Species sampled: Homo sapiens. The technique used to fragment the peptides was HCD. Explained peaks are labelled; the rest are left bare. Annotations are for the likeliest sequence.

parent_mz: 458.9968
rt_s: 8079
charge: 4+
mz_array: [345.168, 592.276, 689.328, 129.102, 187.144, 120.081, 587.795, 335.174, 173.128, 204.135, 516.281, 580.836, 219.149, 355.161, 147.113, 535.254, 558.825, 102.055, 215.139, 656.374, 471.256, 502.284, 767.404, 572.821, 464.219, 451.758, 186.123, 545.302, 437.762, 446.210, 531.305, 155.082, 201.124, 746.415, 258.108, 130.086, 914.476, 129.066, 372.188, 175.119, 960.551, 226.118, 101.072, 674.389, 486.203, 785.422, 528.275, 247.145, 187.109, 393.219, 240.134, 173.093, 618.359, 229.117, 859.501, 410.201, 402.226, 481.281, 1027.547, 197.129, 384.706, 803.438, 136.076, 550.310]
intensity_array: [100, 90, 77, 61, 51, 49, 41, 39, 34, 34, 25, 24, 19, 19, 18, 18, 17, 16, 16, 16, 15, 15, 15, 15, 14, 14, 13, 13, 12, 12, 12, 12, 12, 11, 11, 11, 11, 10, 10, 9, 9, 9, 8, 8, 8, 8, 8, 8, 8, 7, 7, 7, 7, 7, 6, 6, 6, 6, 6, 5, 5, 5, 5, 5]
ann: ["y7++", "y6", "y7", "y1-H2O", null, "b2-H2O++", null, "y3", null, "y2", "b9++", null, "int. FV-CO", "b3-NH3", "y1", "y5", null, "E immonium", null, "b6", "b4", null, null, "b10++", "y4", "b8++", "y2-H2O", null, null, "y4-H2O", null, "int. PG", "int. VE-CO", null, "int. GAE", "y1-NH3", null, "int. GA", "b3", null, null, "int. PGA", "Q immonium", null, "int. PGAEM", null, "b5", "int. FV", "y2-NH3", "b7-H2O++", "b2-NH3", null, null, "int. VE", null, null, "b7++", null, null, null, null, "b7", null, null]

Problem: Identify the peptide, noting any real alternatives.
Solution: KQDVGKFVELPGAEMGK
Conf.: almost certain
Apparently also in the isolation window: TIVTTLQDSIRK (3+, m/z 458.94): b2 = 215.139, y5 = 618.359, y6 = 746.415, y7 = 859.501, y8 = 960.551